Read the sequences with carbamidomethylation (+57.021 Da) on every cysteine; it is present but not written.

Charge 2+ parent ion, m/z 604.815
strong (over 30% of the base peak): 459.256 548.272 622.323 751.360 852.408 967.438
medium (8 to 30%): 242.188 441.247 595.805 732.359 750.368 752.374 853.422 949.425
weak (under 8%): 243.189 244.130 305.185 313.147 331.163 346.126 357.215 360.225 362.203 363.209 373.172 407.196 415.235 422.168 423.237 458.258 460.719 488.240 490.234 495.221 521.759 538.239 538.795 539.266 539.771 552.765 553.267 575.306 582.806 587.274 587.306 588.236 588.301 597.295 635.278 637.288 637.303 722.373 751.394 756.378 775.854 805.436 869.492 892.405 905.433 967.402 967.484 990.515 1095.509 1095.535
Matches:
* LKDTEYPGTGK: 0.99
PTMs: none; Chemical formula: C53H85N13O19; Monoisotopic mass: 1207.6085 Da; Matched intensity: 73%; Backbone bonds with an ion: 8 of 10; Neutral mass: 1207.615 Da
Ions assigned:
305.185	y3
362.203	y4
459.256	y5
622.323	y6
751.360	y7
852.408	y8
967.438	y9
1095.535	y10
548.272	y10(2+)
242.188	b2
357.215	b3
458.258	b4
587.306	b5
750.368	b6
441.247	y5-H2O
949.425	y9-H2O
539.266	y10-H2O(2+)
732.359	b6-H2O
722.373	a6
595.805	parent-H2O(2+)
244.130	internal KD
346.126	internal DTE
539.771	y10-H2O(2+) isotope

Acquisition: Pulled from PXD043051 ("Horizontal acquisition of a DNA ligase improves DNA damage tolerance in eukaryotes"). This one is from Adineta vaga. Experimental condition: material: whole animal soluble protein extract. Peptides were produced with trypsin as the protease. Measured on timsTOF Pro.